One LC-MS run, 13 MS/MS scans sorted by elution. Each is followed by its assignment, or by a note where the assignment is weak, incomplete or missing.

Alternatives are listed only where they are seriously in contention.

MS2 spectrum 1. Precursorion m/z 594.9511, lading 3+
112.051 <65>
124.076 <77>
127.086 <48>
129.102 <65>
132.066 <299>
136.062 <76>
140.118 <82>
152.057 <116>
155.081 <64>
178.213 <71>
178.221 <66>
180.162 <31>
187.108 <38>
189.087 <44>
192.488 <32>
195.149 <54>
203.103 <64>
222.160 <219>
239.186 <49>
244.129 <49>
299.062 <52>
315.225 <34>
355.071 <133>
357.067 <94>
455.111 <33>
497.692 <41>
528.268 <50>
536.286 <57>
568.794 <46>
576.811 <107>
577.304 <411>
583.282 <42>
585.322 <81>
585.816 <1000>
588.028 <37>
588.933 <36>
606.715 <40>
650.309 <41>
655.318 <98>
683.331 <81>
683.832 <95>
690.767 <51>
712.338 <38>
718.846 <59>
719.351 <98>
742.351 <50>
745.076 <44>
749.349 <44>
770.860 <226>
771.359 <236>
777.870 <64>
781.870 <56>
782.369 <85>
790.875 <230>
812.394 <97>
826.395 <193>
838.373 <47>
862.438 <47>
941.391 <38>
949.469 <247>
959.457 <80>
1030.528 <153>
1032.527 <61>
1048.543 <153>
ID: unidentified

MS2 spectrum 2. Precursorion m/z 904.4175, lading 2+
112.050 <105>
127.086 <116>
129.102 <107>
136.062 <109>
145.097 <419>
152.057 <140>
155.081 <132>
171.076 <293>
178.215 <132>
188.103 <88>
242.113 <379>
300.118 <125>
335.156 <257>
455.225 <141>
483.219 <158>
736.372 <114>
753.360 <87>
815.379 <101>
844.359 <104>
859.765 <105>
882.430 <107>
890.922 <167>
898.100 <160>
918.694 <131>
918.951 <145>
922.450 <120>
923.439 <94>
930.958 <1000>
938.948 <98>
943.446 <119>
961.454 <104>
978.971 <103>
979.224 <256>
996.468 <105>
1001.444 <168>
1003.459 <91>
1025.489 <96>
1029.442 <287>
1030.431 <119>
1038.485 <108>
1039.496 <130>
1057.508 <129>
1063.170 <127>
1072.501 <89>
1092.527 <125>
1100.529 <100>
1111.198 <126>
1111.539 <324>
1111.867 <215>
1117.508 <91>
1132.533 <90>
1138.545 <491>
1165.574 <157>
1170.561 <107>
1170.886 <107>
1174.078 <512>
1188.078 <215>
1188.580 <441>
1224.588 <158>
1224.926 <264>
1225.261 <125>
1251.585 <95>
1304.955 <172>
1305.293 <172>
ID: no reliable match

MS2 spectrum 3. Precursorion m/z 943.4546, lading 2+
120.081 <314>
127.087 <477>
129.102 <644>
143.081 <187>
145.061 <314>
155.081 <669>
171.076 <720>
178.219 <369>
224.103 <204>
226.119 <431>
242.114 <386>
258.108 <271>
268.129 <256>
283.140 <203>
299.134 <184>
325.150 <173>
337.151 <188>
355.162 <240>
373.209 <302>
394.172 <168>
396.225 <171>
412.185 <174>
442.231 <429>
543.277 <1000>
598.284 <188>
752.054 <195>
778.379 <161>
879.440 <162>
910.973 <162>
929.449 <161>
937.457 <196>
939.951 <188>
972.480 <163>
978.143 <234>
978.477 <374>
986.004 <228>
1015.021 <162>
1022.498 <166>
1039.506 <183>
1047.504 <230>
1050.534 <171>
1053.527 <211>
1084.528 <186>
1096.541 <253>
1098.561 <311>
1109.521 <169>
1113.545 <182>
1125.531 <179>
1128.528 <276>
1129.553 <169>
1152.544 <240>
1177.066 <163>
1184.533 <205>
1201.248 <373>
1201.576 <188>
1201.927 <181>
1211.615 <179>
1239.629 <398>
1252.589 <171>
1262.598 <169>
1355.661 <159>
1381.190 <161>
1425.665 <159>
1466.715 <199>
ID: no confident match

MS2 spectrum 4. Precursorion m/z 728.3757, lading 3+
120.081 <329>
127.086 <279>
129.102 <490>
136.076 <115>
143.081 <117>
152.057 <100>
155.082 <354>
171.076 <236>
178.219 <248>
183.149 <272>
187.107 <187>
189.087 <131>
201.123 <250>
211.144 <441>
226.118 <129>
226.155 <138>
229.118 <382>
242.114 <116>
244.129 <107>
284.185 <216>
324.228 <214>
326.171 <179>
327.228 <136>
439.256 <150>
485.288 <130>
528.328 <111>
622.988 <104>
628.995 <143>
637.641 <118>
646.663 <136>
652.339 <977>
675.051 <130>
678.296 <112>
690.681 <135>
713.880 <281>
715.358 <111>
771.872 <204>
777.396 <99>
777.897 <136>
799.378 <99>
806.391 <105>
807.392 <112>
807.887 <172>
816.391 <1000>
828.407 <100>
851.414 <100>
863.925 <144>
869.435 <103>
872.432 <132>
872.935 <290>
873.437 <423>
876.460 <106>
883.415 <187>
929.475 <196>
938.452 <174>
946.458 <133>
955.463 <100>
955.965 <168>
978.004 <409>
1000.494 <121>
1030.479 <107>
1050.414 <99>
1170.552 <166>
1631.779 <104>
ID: IDPLLPKEVKNEESEKEDA (fairly confident, 90%)
Fragment assignments: 201.123 -> a2, 229.118 -> b2, 324.228 -> int(PLL), 326.171 -> b3, 439.256 -> b4, 652.339 -> y17(3+), 678.296 -> y6, 690.681 -> y18(3+), 807.392 -> y14-H2O(2+), 807.887 -> y14-NH3(2+), 816.391 -> y14(2+), 863.925 -> y15-H2O(2+), 872.935 -> y15(2+), 873.437 -> y15(2+) M+1, 929.475 -> y16(2+), 978.004 -> y17(2+), 1050.414 -> y9, 1631.779 -> y14

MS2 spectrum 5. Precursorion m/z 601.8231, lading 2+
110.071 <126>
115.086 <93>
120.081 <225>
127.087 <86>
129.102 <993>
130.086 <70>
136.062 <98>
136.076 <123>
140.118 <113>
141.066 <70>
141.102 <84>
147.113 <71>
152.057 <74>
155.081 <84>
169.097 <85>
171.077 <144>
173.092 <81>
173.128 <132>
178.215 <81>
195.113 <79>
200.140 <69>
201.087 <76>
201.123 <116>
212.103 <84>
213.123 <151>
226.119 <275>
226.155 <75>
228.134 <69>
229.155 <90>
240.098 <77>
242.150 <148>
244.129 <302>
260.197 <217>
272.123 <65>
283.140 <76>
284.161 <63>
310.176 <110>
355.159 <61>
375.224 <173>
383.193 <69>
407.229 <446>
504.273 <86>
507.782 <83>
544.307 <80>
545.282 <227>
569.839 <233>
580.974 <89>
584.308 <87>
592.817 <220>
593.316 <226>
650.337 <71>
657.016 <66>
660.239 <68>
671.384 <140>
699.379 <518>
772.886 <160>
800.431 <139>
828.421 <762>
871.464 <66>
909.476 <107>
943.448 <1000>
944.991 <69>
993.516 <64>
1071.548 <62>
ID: DRGASIVEDKL (fairly confident, 90%)
Fragment assignments: 260.197 -> y2, 375.224 -> y3, 544.307 -> y10(2+), 592.817 -> p-H2O(2+), 593.316 -> p-NH3(2+), 671.384 -> a7, 699.379 -> b7, 800.431 -> a8, 828.421 -> b8, 943.448 -> b9, 1071.548 -> b10

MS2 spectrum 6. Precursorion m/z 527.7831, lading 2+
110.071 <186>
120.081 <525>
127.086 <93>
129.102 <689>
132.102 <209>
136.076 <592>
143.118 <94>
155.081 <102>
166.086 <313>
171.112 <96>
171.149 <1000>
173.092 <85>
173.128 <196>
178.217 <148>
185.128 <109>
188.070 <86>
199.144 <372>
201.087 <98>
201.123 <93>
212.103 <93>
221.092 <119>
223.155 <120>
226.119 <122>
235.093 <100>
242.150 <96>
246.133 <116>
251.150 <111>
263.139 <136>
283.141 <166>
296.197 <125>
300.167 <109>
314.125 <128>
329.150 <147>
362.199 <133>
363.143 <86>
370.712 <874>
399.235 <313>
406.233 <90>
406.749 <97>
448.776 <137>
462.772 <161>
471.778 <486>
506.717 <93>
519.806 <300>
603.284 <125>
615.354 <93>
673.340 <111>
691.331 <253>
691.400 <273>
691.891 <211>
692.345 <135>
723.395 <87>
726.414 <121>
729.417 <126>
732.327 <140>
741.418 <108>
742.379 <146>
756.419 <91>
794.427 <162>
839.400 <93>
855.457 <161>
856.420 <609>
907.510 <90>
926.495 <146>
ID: none found

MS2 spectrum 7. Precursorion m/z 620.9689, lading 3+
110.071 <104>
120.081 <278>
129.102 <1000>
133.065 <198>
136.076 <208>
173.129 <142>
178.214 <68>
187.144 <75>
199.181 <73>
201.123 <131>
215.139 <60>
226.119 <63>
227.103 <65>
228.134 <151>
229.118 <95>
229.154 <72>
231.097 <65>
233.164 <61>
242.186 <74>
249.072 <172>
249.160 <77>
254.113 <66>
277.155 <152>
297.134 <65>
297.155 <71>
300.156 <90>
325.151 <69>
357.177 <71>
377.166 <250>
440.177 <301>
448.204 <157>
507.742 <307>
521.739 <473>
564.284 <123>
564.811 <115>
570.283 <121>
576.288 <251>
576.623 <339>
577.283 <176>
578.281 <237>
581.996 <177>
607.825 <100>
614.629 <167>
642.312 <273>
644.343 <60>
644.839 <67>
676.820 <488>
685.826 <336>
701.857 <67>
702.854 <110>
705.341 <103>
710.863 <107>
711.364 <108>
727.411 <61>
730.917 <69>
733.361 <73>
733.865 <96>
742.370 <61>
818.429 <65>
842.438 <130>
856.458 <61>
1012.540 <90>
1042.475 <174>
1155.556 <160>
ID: unknown

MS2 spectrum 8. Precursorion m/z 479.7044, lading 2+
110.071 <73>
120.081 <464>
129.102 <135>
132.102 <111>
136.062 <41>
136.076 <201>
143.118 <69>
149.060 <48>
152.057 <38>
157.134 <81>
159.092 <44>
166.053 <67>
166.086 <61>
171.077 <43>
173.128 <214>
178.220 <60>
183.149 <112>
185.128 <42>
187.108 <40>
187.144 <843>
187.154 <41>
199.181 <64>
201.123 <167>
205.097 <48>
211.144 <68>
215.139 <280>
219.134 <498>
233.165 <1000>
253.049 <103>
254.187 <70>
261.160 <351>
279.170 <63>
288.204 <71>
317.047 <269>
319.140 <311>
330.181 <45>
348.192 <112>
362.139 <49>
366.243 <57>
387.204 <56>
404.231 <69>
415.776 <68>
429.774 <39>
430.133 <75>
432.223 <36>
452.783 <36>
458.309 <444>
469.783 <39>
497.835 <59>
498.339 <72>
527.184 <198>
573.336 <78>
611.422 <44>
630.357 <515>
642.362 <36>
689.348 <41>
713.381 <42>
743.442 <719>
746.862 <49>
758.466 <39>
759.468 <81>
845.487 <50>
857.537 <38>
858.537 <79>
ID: not identified

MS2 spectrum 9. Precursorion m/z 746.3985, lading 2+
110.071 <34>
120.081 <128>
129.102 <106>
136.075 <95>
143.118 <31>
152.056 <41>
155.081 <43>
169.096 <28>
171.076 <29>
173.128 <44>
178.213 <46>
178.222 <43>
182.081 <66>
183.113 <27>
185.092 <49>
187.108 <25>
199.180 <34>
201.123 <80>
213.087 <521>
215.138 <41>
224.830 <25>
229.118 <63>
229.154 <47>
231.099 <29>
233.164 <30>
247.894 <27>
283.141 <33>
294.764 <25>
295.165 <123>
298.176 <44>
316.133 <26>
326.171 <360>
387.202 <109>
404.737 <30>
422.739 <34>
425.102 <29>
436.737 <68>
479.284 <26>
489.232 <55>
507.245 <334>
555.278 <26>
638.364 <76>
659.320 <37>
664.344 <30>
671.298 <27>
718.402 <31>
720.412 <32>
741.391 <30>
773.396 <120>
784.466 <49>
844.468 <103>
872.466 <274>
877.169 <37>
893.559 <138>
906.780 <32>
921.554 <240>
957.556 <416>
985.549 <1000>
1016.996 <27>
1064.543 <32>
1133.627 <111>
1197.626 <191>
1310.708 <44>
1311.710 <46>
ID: LERNIM(ox)VIPDLY (fairly confident, 90%)
Fragment assignments: 136.075 -> immonium Y, 182.081 -> y1, 185.092 -> int(PD-CO), 201.123 -> int(DL-CO), 213.087 -> int(PD), 215.138 -> a2, 229.118 -> int(DL), 295.165 -> y2, 326.171 -> int(IPD), 387.202 -> b6(2+), 436.737 -> b7(2+), 489.232 -> y4-H2O, 507.245 -> y4, 773.396 -> b6, 844.468 -> a7, 872.466 -> b7, 921.554 -> b8-CH4SO, 957.556 -> a8, 985.549 -> b8, 1133.627 -> b10-CH4SO, 1197.626 -> b10, 1310.708 -> b11, 1311.710 -> b11 M+1

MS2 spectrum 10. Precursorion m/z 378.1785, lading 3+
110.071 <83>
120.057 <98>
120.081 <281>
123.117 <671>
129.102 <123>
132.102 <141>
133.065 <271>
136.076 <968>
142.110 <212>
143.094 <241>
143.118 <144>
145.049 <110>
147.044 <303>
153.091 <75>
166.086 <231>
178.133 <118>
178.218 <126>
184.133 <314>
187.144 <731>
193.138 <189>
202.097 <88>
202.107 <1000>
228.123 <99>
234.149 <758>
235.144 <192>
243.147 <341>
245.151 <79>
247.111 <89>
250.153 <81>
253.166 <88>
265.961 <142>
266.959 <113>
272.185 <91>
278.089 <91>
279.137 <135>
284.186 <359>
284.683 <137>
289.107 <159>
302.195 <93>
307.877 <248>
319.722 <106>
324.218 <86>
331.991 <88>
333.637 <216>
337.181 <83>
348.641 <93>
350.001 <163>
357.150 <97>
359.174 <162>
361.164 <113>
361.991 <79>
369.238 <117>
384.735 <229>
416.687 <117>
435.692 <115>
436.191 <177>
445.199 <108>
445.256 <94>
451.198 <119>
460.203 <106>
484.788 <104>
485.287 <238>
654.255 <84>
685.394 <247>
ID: unidentified

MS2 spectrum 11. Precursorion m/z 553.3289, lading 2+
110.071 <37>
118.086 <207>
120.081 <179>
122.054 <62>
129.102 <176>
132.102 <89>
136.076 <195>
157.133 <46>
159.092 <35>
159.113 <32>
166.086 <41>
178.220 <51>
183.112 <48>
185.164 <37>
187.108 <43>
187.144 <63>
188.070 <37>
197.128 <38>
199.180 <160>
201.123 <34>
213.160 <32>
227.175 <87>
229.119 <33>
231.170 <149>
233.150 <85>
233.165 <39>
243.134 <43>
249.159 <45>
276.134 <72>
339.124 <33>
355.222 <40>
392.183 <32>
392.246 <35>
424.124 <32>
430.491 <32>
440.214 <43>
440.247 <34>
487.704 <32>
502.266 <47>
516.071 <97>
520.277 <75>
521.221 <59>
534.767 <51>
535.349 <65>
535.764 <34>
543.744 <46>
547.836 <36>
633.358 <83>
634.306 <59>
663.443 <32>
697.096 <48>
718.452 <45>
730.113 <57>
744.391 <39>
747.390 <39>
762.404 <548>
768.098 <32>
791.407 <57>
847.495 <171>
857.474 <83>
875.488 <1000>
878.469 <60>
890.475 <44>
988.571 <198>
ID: DLYELLKLV (fairly confident, 95%)
Fragment assignments: 118.086 -> y1, 136.076 -> immonium Y, 201.123 -> a2, 213.160 -> y2-H2O, 229.119 -> b2, 231.170 -> y2, 392.183 -> b3, 521.221 -> b4, 634.306 -> b5, 747.390 -> b6, 847.495 -> a7, 857.474 -> b7-H2O, 875.488 -> b7, 988.571 -> b8

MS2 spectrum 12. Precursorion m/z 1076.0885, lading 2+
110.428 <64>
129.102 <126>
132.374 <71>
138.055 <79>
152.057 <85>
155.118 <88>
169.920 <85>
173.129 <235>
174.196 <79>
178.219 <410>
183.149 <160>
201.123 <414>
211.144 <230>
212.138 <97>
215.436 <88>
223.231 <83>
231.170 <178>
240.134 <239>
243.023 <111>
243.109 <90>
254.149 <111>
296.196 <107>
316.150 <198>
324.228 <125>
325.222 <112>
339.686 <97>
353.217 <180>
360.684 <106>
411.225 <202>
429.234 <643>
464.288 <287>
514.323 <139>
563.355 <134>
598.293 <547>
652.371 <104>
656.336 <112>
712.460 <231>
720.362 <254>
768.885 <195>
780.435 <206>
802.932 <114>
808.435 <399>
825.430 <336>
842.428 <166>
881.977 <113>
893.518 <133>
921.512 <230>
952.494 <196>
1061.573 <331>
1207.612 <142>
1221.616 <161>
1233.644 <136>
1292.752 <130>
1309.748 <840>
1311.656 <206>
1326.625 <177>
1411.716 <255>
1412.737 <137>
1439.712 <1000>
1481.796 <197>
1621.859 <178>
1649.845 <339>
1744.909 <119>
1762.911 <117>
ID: not identified

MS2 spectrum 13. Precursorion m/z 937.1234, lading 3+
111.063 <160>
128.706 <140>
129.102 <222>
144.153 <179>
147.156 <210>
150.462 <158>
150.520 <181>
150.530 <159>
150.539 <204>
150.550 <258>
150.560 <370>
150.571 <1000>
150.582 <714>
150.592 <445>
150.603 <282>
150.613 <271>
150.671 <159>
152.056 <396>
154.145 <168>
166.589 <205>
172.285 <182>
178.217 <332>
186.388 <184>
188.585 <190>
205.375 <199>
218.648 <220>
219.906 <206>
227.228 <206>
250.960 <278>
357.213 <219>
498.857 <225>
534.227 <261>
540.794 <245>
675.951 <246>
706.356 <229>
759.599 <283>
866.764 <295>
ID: no confident match

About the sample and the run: Source species: Homo sapiens. Conditions of this sample: extract: HLA-I bound peptides (immunoprecipitation). No protease was used to prepare these peptides. Mass spectrometer: Orbitrap Fusion Lumos. Fragmentation method: HCD.